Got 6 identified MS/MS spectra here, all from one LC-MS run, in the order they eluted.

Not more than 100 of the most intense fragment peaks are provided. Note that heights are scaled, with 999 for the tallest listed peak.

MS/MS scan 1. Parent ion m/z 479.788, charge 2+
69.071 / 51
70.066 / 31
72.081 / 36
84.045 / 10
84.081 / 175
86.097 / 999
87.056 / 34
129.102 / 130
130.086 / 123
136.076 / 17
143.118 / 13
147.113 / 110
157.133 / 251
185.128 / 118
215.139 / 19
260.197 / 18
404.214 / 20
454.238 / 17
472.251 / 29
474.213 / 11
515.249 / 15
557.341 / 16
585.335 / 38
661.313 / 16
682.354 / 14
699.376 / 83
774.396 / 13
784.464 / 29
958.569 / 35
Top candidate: REVSLNIK
Match probability: 99%
Ion assignments: [(72.081, "immonium V"), (84.045, "immonium E-H2O"), (84.081, "immonium K-NH3"), (86.097, "immonium L/I"), (87.056, "immonium N"), (129.102, "y1-H2O"), (130.086, "y1-NH3"), (147.113, "y1"), (260.197, "y2"), (454.238, "b4-H2O"), (472.251, "b4"), (557.341, "a5"), (585.335, "b5"), (682.354, "b6-NH3"), (699.376, "b6"), (958.569, "precursor")]

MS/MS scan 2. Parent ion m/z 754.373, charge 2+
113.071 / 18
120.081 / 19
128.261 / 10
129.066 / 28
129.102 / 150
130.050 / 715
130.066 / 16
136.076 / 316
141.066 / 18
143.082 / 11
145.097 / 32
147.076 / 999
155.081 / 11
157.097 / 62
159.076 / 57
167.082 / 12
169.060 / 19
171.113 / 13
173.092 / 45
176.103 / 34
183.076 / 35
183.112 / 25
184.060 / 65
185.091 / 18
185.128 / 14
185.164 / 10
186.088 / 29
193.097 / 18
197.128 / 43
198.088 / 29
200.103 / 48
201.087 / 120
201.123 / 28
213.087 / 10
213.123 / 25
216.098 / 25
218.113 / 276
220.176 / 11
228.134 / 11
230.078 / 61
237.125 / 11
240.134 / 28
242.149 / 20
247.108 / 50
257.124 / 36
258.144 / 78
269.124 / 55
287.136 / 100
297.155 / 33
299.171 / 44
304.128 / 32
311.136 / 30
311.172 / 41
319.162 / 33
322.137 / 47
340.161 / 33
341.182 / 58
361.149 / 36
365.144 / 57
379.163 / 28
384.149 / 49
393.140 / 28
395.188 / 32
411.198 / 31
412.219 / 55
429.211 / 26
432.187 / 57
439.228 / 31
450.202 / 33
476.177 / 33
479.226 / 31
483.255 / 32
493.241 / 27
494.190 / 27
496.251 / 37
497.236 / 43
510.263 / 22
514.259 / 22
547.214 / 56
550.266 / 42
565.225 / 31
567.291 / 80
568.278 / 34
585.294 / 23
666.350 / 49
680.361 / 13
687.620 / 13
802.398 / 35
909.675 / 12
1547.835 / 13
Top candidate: GVTGQAAVIDGGYTAQ
Match probability: 90%
Ion assignments: [(129.066, "y1-H2O"), (129.102, "a2"), (130.050, "y1-NH3"), (136.076, "immonium Y"), (141.066, "TG-H2O internal"), (143.082, "AA internal"), (145.097, "TA-CO internal"), (147.076, "y1"), (155.081, "TA-H2O internal"), (157.097, "b2"), (159.076, "TG internal"), (171.113, "AV internal"), (173.092, "TA internal"), (183.112, "VT-H2O internal"), (186.088, "GQ internal"), (200.103, "y2-H2O"), (201.087, "y2-NH3"), (201.123, "VT internal"), (218.113, "y2"), (230.078, "DGG internal"), (240.134, "b3-H2O"), (242.149, "AAV internal"), (257.124, "GQA internal"), (258.144, "b3"), (269.124, "TGQ-H2O internal"), (287.136, "TGQ internal"), (297.155, "b4-H2O"), (304.128, "GYT-H2O internal"), (319.162, "y3"), (322.137, "GYT internal"), (379.163, "GGYT internal"), (393.140, "DGGY internal"), (496.251, "b6-H2O"), (497.236, "b6-NH3"), (514.259, "b6"), (567.291, "b7-H2O"), (568.278, "b7-NH3"), (585.294, "b7"), (666.350, "b8-H2O")]

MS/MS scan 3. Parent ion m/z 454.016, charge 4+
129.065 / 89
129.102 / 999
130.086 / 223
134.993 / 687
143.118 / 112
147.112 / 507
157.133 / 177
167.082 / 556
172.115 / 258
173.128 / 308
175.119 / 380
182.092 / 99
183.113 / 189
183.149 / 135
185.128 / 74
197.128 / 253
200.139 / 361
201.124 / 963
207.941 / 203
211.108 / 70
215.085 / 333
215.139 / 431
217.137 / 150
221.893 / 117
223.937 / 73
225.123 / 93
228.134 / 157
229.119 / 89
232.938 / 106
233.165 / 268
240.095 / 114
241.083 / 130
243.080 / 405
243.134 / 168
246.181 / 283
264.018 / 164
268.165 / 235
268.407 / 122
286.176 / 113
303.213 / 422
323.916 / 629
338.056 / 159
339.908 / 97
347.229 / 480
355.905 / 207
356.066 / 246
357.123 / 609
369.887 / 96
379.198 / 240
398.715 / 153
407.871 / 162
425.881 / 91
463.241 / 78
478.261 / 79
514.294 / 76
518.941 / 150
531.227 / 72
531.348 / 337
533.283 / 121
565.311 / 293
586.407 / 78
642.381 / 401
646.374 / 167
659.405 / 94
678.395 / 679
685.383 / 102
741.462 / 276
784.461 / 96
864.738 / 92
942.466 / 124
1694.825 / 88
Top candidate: AKKDELQEIVQALTVK
Match probability: 90%
Ion assignments: [(129.102, "y1-H2O"), (130.086, "y1-NH3"), (147.112, "y1"), (183.113, "b2-NH3"), (200.139, "b2"), (246.181, "y2"), (268.165, "ALT-H2O internal"), (286.176, "ALT internal"), (347.229, "y3"), (398.715, "b7-NH3²⁺"), (531.348, "y5"), (642.381, "y6-NH3"), (659.405, "y6"), (685.383, "b6")]

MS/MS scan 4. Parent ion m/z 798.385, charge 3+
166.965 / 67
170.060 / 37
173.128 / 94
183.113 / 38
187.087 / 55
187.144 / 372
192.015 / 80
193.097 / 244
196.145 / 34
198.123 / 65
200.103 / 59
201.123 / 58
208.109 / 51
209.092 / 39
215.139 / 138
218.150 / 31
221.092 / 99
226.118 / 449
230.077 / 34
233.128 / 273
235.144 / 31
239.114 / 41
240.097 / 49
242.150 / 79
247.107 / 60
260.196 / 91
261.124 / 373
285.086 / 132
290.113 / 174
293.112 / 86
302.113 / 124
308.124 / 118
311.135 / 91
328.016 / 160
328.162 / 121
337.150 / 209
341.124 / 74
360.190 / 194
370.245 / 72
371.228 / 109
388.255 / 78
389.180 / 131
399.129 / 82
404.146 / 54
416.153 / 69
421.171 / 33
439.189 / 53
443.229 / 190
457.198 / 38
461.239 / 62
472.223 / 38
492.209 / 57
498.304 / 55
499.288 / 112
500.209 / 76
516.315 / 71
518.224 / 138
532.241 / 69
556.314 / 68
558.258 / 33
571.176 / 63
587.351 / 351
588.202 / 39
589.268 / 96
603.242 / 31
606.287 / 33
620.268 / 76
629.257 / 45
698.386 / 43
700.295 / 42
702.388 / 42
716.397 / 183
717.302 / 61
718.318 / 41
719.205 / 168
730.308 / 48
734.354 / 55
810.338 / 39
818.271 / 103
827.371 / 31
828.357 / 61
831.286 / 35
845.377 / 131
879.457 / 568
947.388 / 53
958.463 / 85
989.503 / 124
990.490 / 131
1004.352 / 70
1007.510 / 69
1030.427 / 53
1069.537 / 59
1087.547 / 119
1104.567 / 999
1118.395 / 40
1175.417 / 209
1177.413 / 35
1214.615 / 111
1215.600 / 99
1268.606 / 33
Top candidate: GDWDNPYVTLQPQYEAQQIK
Match probability: 99%
Ion assignments: [(260.196, "y2"), (328.162, "AQQ internal"), (341.124, "b3-H2O"), (360.190, "PYV internal"), (370.245, "y3-H2O"), (371.228, "y3-NH3"), (388.255, "y3"), (389.180, "PQY internal"), (416.153, "WDN internal"), (421.171, "QYE internal"), (461.239, "PYVT internal"), (492.209, "QYEA internal"), (498.304, "y4-H2O"), (499.288, "y4-NH3"), (516.315, "y4"), (518.224, "PQYE internal"), (571.176, "b5-NH3"), (587.351, "y5"), (588.202, "b5"), (698.386, "y6-H2O"), (716.397, "y6"), (831.286, "b7-NH3"), (879.457, "y7"), (947.388, "b8"), (989.503, "y8-H2O"), (990.490, "y8-NH3"), (1007.510, "y8"), (1030.427, "b9-H2O"), (1087.547, "y9-NH3"), (1104.567, "y9"), (1214.615, "y10-H2O"), (1215.600, "y10-NH3")]

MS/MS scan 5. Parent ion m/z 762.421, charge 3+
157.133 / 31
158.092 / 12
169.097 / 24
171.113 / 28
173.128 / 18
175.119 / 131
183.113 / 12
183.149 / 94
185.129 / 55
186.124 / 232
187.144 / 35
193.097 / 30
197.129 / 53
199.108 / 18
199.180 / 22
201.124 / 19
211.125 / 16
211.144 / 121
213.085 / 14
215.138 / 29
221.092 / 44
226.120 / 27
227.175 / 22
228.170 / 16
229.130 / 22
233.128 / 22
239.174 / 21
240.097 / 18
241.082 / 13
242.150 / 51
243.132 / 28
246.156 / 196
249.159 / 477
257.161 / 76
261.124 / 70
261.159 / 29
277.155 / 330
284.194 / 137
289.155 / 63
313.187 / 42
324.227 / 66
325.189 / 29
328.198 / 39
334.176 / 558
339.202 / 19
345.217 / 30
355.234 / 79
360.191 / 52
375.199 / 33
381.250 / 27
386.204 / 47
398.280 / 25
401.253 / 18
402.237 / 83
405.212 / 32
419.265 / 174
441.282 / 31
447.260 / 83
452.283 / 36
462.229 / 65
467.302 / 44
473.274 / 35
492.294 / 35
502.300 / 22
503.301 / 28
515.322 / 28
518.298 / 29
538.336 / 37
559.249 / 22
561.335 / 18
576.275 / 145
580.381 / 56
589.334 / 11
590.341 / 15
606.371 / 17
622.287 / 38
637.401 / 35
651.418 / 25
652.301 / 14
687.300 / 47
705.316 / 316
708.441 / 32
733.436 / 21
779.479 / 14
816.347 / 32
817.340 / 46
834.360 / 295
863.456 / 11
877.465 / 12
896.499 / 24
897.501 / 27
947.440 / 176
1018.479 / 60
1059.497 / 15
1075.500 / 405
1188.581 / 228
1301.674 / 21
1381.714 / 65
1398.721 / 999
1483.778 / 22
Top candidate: LYGIIAAGKPIIGALEENSEAR
Match probability: 99%
Ion assignments: [(157.133, "IA-CO internal"), (158.092, "y1-NH3"), (171.113, "GI internal"), (175.119, "y1"), (183.149, "PI-CO internal"), (185.129, "IA internal"), (186.124, "GK internal"), (193.097, "YG-CO internal"), (199.180, "II-CO internal"), (211.144, "PI internal"), (215.138, "LE-CO internal"), (221.092, "YG internal"), (227.175, "II internal"), (229.130, "y2-NH3"), (242.150, "IGA internal"), (243.132, "LE internal"), (246.156, "y2"), (249.159, "a2"), (257.161, "AGK internal"), (277.155, "b2"), (284.194, "GII internal"), (313.187, "IAAG internal"), (324.227, "PII internal"), (328.198, "AAGK internal"), (334.176, "b3"), (355.234, "GIIA internal"), (375.199, "y3"), (381.250, "PIIG internal"), (419.265, "a4"), (447.260, "b4"), (452.283, "PIIGA internal"), (462.229, "y4"), (559.249, "y5-NH3"), (576.275, "y5"), (687.300, "y6-H2O"), (705.316, "y6"), (816.347, "y7-H2O"), (834.360, "y7"), (863.456, "y17²⁺"), (947.440, "y8"), (1018.479, "y9"), (1075.500, "y10"), (1188.581, "y11"), (1301.674, "y12"), (1398.721, "y13")]

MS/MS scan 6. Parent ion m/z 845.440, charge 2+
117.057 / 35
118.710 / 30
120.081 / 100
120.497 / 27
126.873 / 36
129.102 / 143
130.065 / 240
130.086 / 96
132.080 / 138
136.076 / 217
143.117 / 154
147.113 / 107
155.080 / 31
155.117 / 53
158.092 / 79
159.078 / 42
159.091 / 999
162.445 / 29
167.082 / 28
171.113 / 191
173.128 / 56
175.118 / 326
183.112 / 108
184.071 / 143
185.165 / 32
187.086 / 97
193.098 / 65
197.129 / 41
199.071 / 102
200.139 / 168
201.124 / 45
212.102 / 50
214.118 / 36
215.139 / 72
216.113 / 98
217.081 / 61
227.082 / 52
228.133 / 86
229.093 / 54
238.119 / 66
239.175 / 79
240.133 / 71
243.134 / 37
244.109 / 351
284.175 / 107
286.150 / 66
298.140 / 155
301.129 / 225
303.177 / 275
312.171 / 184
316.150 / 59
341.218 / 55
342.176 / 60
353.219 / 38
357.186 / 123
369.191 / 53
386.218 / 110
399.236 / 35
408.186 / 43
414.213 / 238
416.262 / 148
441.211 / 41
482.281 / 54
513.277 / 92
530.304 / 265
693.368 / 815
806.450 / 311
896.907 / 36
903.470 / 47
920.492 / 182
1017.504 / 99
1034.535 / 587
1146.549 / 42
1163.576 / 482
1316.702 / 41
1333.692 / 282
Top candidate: IGWGLENNIYNLGAR
Match probability: 99%
Ion assignments: [(136.076, "immonium Y"), (143.117, "a2"), (158.092, "y1-NH3"), (159.091, "immonium W"), (171.113, "b2"), (175.118, "y1"), (200.139, "NI-CO internal"), (215.139, "LE-CO internal"), (216.113, "GW-CO internal"), (228.133, "NI internal"), (229.093, "NN internal"), (243.134, "LE internal"), (244.109, "GW internal"), (286.150, "y3-NH3"), (301.129, "GWG internal"), (303.177, "y3"), (342.176, "NNI internal"), (386.218, "a4"), (399.236, "y4-NH3"), (414.213, "b4"), (416.262, "y4"), (513.277, "y5-NH3"), (530.304, "y5"), (693.368, "y6"), (806.450, "y7"), (903.470, "y8-NH3"), (920.492, "y8"), (1017.504, "y9-NH3"), (1034.535, "y9"), (1146.549, "y10-NH3"), (1163.576, "y10"), (1333.692, "y12")]

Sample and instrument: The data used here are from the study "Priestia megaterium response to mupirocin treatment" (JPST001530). Source species: Priestia megaterium NBRC 15308 = ATCC 14581. Proteomic analysis of Priestia megaterium cells on a Q Exactive mass spectrometer. Experimental condition: strain: NBRC 15308 (ATCC 14581). Digestion: trypsin. Instrument: Q Exactive.